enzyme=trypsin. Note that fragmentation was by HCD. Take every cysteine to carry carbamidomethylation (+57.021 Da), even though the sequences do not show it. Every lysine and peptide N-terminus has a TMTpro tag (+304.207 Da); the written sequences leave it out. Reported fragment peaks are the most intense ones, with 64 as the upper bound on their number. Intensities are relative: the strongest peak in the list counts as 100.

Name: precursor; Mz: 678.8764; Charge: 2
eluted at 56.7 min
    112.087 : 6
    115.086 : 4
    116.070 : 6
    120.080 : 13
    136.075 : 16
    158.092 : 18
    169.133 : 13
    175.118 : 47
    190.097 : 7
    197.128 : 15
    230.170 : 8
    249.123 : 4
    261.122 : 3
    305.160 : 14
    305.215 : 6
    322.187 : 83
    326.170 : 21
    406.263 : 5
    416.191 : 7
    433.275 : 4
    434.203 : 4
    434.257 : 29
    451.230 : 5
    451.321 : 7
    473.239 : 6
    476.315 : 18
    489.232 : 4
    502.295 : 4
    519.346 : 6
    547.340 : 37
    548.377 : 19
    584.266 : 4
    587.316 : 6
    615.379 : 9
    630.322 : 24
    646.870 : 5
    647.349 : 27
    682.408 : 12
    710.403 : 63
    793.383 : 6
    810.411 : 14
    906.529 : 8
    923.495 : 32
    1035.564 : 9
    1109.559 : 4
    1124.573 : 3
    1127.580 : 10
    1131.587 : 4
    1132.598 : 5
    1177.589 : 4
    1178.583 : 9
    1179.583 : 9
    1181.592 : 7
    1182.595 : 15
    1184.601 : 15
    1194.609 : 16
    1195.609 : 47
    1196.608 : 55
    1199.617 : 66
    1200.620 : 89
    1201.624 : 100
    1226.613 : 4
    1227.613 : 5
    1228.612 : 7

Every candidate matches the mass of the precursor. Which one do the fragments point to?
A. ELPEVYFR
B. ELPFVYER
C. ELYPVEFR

Candidate C. Matched b and y ions: 7 for A, 5 for B and 11 for C.

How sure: confident, 99%
Ions assigned:
322.19  y(2)+
710.40  b(3)+
175.12  y(1)+
547.34  b(2)+
923.50  y(7)+
434.26  b(1)+
647.35  y(5)+
630.32  y(5)-NH3+
326.17  internal PVE
158.09  y(1)-NH3+
136.08  imm(Y)
197.13  internal PV
305.16  y(2)-NH3+
810.41  y(6)+
169.13  internal PV-CO
120.08  imm(F)
682.41  a(3)+
1035.56  b(6)+
906.53  b(5)+
519.35  a(2)+
793.38  y(6)-NH3+
305.22  intact tag
473.24  internal PVEF
112.09  imm(R-NH3)
406.26  a(1)+
451.23  y(3)+
489.23  internal YPVE
434.20  y(3)-NH3+
261.12  internal YP